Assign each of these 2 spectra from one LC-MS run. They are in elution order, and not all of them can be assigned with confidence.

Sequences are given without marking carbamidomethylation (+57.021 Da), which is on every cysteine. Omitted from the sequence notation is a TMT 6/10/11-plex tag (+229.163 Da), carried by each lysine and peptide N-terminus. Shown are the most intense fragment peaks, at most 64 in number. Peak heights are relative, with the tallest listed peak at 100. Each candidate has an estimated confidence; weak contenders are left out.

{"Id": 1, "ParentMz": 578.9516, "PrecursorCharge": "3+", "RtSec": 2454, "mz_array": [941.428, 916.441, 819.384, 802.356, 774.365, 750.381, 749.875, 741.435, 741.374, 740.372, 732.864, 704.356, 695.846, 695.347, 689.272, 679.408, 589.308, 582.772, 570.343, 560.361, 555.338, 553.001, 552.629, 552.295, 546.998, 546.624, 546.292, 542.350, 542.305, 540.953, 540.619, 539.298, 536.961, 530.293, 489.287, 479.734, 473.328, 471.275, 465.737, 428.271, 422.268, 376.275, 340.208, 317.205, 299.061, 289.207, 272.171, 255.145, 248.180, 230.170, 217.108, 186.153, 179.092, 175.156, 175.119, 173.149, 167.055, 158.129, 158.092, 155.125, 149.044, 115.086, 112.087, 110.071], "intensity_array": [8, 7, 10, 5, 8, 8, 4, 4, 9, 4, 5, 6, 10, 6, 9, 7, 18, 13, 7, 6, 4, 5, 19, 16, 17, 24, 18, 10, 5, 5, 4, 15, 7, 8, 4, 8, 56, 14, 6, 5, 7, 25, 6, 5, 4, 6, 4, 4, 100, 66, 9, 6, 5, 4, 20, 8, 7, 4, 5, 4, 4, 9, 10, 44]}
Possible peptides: unassigned
Observed mass: 1733.833 Da

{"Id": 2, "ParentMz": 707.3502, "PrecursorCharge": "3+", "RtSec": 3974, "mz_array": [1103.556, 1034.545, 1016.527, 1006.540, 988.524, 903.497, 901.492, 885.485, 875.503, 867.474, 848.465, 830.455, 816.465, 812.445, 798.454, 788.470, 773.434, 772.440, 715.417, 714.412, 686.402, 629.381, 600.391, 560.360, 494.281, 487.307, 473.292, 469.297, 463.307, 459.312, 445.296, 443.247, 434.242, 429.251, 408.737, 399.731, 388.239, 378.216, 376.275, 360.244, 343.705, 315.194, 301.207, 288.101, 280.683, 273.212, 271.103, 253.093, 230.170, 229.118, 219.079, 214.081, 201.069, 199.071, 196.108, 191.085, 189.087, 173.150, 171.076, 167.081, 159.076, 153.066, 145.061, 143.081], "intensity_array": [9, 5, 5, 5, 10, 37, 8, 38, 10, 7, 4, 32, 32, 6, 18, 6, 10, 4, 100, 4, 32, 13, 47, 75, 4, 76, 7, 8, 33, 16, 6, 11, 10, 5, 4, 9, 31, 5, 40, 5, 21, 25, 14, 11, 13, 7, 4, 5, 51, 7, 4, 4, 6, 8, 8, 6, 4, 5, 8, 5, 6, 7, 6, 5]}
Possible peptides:
  ASVLDTSMSAGSGS[+79.9663]PSK (99%)
Mass error: +0.6 ppm | Observed mass: 2119.029 Da
Annotation:
145.06: internal GS
159.08: internal SA
171.08: internal TS-H2O
189.09: internal TS
191.09: internal SM-CO
201.07: internal SM-H2O
219.08: internal SM
229.12: internal LD
230.17: intact tag
273.21: a1
280.68: y3 2+
301.21: b1
315.19: y4-H3PO4 2+
343.71: y5-H3PO4 2+
360.24: a2
376.28: y1
388.24: b2
445.30: y2-H2O
459.31: a3
463.31: y2
469.30: b3-H2O
487.31: b3
560.36: y3
600.39: b4
629.38: y4-H3PO4
686.40: y5-H3PO4
715.42: b5
773.43: y6-H3PO4
788.47: a6
798.45: b6-H2O
816.47: b6
830.46: y7-H3PO4
875.50: a7
885.49: b7-H2O
901.49: y8-H3PO4
903.50: b7
988.52: y9-H3PO4
1006.54: a8
1016.53: b8-H2O
1034.55: b8
1103.56: b9-H2O

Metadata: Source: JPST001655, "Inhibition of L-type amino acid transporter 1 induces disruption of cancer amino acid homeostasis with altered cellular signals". Sampled organism(s): Homo sapiens. The digesting enzyme was trypsin. Note that the instrument was Q Exactive.